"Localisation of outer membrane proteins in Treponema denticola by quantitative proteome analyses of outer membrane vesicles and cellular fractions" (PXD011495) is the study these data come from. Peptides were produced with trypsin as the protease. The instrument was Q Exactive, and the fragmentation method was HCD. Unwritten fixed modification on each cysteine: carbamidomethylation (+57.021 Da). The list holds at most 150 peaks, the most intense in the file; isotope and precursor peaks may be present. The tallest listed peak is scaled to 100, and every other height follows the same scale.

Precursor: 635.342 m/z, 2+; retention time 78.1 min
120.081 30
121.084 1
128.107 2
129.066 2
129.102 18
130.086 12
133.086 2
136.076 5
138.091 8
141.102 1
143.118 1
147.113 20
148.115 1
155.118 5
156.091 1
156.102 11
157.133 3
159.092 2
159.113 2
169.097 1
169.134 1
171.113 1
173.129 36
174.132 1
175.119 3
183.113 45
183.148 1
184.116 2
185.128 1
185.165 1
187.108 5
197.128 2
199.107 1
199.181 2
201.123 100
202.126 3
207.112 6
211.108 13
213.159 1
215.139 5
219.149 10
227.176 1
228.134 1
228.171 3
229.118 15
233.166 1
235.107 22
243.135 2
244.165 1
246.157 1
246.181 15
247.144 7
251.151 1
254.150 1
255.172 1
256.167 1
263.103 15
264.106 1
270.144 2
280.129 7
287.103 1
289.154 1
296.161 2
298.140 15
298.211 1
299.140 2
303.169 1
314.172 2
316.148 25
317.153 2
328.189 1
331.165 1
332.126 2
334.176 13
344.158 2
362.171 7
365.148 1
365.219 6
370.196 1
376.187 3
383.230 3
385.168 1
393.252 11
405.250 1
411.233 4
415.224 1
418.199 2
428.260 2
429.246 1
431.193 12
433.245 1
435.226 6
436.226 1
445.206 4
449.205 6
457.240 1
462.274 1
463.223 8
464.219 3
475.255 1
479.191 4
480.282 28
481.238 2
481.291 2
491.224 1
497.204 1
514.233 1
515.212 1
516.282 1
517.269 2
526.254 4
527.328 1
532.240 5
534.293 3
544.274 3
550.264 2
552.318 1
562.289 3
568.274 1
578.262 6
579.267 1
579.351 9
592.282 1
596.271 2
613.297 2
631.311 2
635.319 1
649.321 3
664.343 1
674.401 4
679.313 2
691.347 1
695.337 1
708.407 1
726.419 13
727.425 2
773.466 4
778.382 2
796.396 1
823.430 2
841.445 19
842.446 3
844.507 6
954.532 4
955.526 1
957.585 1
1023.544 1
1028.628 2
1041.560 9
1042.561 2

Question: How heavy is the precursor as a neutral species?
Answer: 1268.669 Da, which is the difference m/z − 1.00728 multiplied by 2.

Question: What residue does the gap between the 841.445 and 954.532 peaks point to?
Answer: Gap of 113.087 observed, consistent with residue mass 113.084 for leucine or isoleucine (L/I).

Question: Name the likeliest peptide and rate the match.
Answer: EVSLDFVSFVK [99%]

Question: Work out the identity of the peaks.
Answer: a2 201.12, imm F 120.08, y4 480.28, b3 316.15, SF internal 235.11, y1 147.11, y7 841.45, y1-H2O 129.10, b3-H2O 298.14, b2 229.12, y2 246.18, DF internal 263.10, b2-H2O 211.11, FVS internal 334.18, y6 726.42, y1-NH3 130.09, y3 393.25, FV-CO internal 219.15, y5 579.35, y9 1041.56, FV internal 247.14, DFV internal 362.17, DFVS internal 449.21, SF-CO internal 207.11, VS internal 187.11, b5-H2O 526.25, y8 954.53, a2 13C 202.13, LDF internal 376.19, y2-H2O 228.17, y7 13C 842.45, y6 13C 727.43, y9 13C 1042.56, b3 13C 317.15, VS-CO internal 159.11, b3-H2O 13C 299.14, y7-H2O 823.43, VSFV internal 433.25, VS-H2O internal 169.10, imm F 13C 121.08, y4-H2O 462.27, y6-H2O 708.41, y9-H2O 1023.54, LDFV internal 475.26, y1 13C 148.12, DF internal 13C 264.11
Likely interfering peptide: EIAIAVFVPGVR [z=2] - y1 175.12, b2 243.14, b3 314.17, y4 428.26, y5 527.33, y6 674.40, y7 773.47, y8 844.51, y9 957.59, y10 1028.63